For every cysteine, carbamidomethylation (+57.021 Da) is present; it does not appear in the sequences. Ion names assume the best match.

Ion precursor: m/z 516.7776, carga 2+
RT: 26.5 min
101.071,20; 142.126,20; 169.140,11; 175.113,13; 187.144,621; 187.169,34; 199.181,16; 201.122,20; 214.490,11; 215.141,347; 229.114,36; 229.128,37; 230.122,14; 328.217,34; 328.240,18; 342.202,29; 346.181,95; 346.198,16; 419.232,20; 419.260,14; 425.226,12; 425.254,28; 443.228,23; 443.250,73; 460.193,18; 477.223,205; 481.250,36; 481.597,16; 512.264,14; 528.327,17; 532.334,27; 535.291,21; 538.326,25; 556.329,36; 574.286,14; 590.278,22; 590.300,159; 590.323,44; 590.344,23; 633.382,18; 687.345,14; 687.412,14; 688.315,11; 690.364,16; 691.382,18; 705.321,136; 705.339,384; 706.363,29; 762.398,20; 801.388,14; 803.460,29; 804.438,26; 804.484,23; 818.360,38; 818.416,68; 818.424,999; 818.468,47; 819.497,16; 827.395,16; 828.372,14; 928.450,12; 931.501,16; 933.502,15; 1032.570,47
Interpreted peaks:
ion	m/z
y1 +R	175.113
y3 +GN	346.181
y4 +M	477.223
y5 +I	590.300
y6 +D	705.339
y7 +I	818.416
y8 +I	931.501
b2 +TI	215.141
b3 +I	328.217
b4 +D	443.250
b5 +I	556.329
y4-NH3	460.193
y6-NH3	688.315
y7-NH3	801.388
b4-H2O	425.226
b5-H2O	538.326
a2	187.144
internal ID-CO	201.122
internal ID	229.114
internal IID	342.202
Match: TIIDIMGNR 99%
Molecular formula: C43H77N13O14S

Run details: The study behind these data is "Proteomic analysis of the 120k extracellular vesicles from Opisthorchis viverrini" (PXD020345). The sample analysed here came from Opisthorchis viverrini. Sample conditions: material: 120k extracellular vesicles from adult worm excretory/secretory products; medium: RPMI 1640 with 1% glucose; extract: intravesicular cargo proteins (sonication release); fraction: gel slice 3. Proteins were digested with trypsin. Measurements were performed with TripleTOF 6600 as the instrument.